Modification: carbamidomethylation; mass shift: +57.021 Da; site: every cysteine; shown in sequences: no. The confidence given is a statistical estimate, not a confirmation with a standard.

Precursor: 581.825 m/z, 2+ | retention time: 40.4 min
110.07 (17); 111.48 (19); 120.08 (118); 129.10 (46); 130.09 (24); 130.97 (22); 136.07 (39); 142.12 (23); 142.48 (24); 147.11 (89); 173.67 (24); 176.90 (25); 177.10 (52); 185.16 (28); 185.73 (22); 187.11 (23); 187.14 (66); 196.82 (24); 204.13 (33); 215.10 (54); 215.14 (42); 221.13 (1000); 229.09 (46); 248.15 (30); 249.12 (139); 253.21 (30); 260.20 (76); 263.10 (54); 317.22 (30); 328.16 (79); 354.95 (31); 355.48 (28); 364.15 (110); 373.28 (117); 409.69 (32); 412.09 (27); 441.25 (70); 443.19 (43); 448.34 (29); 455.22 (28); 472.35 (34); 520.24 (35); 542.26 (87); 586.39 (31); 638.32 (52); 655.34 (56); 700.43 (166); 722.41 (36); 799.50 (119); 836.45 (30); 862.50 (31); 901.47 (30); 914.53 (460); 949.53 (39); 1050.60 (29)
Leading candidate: TFDVNNVLIK
Chance of being right: 99%
Chemical formula: C53H87N13O16; Monoisotopic mass: 1161.6394 Da; Bonds covered: 8 of 9; Source protein: Peptidoglycan-binding domain 1 protein (Fjoh_1767, A5FJ17); Species: Flavobacterium johnsoniae; Precursor neutral mass: 1161.635 Da; Order taken from the database: T1-F2
Fragment annotation:
110.07 (17) = unknown; 111.48 (19) = unknown; 120.08 (118) = F immonium; 129.10 (46) = y(1)-H2O; 130.09 (24) = y(1)-NH3; 130.97 (22) = unknown; 136.07 (39) = unknown; 142.12 (23) = unknown; 142.48 (24) = unknown; 147.11 (89) = y(1); 173.67 (24) = unknown; 176.90 (25) = unknown; 177.10 (52) = unknown; 185.16 (28) = unknown; 185.73 (22) = unknown; 187.11 (23) = internal DV-CO; 187.14 (66) = unknown; 196.82 (24) = unknown; 204.13 (33) = unknown; 215.10 (54) = internal DV; 215.14 (42) = unknown; 221.13 (1000) = a(2); 229.09 (46) = internal NN; 248.15 (30) = unknown; 249.12 (139) = b(2); 253.21 (30) = unknown; 260.20 (76) = y(2); 263.10 (54) = internal FD; 317.22 (30) = unknown; 328.16 (79) = internal VNN; 354.95 (31) = unknown; 355.48 (28) = unknown; 364.15 (110) = b(3); 373.28 (117) = y(3); 409.69 (32) = unknown; 412.09 (27) = unknown; 441.25 (70) = internal NNVL; 443.19 (43) = internal DVNN; 448.34 (29) = unknown; 455.22 (28) = unknown; 472.35 (34) = y(4); 520.24 (35) = unknown; 542.26 (87) = unknown; 586.39 (31) = y(5); 638.32 (52) = unknown; 655.34 (56) = unknown; 700.43 (166) = y(6); 722.41 (36) = unknown; 799.50 (119) = y(7); 836.45 (30) = unknown; 862.50 (31) = unknown; 901.47 (30) = unknown; 914.53 (460) = y(8); 949.53 (39) = unknown; 1050.60 (29) = unknown

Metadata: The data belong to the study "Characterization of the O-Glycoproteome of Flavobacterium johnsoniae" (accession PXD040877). Organism: Flavobacterium johnsoniae UW101. The sample: strain: UW101; extract: SDS-PAGE gel bands, trypsin digest. The digest was prepared with trypsin. MS/MS acquired on Orbitrap Fusion Lumos.